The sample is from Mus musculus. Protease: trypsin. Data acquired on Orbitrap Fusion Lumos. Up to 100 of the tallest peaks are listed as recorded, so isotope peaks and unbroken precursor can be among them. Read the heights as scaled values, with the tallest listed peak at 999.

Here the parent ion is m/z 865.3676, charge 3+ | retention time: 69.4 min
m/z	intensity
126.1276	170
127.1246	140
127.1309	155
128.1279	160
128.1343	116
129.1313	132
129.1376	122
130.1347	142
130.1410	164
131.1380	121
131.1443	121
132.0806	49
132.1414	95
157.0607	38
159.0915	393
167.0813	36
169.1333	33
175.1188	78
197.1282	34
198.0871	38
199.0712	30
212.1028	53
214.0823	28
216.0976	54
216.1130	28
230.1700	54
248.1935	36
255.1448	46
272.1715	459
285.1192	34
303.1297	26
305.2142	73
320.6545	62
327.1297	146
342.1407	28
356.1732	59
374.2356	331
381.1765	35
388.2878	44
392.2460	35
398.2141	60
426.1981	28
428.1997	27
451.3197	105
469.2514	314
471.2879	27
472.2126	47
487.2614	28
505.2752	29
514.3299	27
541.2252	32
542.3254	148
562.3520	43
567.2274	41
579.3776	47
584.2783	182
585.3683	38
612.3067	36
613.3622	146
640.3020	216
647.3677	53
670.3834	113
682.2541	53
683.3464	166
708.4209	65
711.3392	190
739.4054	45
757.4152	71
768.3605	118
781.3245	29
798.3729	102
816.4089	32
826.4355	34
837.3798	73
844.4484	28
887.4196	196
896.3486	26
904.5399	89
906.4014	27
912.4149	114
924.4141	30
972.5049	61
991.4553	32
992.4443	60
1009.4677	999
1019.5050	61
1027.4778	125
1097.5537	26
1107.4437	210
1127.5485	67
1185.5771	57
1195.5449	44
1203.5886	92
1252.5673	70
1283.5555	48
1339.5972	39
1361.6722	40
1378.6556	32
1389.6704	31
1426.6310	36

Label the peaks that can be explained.
y1 +R (175.1188), y2 +P (272.1715), y5 +AGS[Phospho] (567.2274), y6 +D (682.2541), y7 +V (781.3245), y8 +D (896.3486), y10 +PN (1107.4437), b1 +[TMTpro]-S[Phospho] (472.2126), b3 +PA (640.3020), b4 +A (711.3392), b5 +G (768.3605), y2-NH3 (255.1448), y4-H3PO4 (398.2141), y5-H3PO4 (469.2514), y6-H3PO4 (584.2783), y7-H3PO4 (683.3464), y8-H3PO4 (798.3729), y9-H3PO4 (912.4149), y10-H3PO4 (1009.4677), y11-H3PO4 (1195.5449), y12-H3PO4 (1252.5673), y13-H3PO4 (1339.5972), y14-H3PO4 (1426.6310), b2-H3PO4 (471.2879), b3-H3PO4 (542.3254), b4-H3PO4 (613.3622), b5-H3PO4 (670.3834), b6-H3PO4 (757.4152), b6-H2O (837.3798), b7-H3PO4 (844.4484), b7-H2O (924.4141), b8-H3PO4 (972.5049), b11-H3PO4 (1203.5886), b11-H2O (1283.5555), b12-H3PO4 (1389.6704), a3 (612.3067), internal SQ-H2O (198.0871), internal PN (212.1028), internal SQ (216.0976), internal SSQ-H2O (285.1192), internal SSQ (303.1297), internal PND (327.1297), internal PNDV (426.1981), internal PNDVD (541.2252), imm(W) (159.0915), tag ion (305.2142), reporter (126.1276), reporter (127.1246), reporter (127.1309), reporter (128.1279), reporter (128.1343), reporter (129.1313), reporter (129.1376), reporter (130.1347), reporter (130.1410), reporter (131.1380), reporter (131.1443), reporter (132.1414)

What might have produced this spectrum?
1. [TMTpro]-S[Phospho]PAAGSSQSSGWPNDVDAGS[Phospho]PR, 99%

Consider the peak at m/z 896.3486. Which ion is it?
The peak at m/z 896.3486 comes from y8, that is, the last 8 residues (DVDAGSPR), charge 1+.